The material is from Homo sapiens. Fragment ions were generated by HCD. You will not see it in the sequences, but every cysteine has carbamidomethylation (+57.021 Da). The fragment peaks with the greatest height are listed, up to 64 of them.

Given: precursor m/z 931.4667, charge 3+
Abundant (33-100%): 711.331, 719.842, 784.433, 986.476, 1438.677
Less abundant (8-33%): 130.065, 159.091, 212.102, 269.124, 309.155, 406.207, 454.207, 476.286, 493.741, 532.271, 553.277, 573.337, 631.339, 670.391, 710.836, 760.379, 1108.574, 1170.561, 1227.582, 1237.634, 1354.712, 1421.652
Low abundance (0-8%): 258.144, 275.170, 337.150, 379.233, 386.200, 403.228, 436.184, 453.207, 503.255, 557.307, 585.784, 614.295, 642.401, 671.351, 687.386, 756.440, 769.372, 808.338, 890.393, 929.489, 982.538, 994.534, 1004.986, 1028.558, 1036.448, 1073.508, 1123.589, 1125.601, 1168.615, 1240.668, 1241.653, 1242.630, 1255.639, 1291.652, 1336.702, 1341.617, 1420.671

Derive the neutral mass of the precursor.
2791.378 Da, the result of (m/z minus 1.00728) times 3.

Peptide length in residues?
It contains 27 residues.

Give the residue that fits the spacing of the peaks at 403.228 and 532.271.
Spacing 129.043 -> glutamate (E), residue mass 129.043.

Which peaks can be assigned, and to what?
y2: 275.170
y3: 403.228
y4: 532.271
y5: 631.339
y6: 760.379
y8: 986.476
y8++: 493.741
y9: 1073.508
y10: 1170.561
y10++: 585.784
y11: 1227.582
y11++: 614.295
y12: 1341.617
y13: 1438.677
y13++: 719.842
y14++: 769.372
y18++: 1004.986
y23++: 1242.630
b3: 212.102
b4: 309.155
b5: 406.207
b6: 503.255
b8: 671.351
b9: 784.433
b11: 982.538
b12: 1168.615
b13: 1255.639
b14: 1354.712
y2-NH3: 258.144
y3-NH3: 386.200
y13-H2O: 1420.671
y13-NH3: 1421.652
y13-H2O++: 710.836
y13-NH3++: 711.331
b13-H2O: 1237.634
b14-H2O: 1336.702
a9: 756.440
internal PNG: 269.124
internal PPAL: 379.233
internal PNGPS: 453.207
internal PPPAL: 476.286
internal PPPPPA: 557.307
internal PPPPAL: 573.337
immonium W: 159.091

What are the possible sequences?
* GGPPPPPALPTWSVPNGPSPEEVEQQK (99%)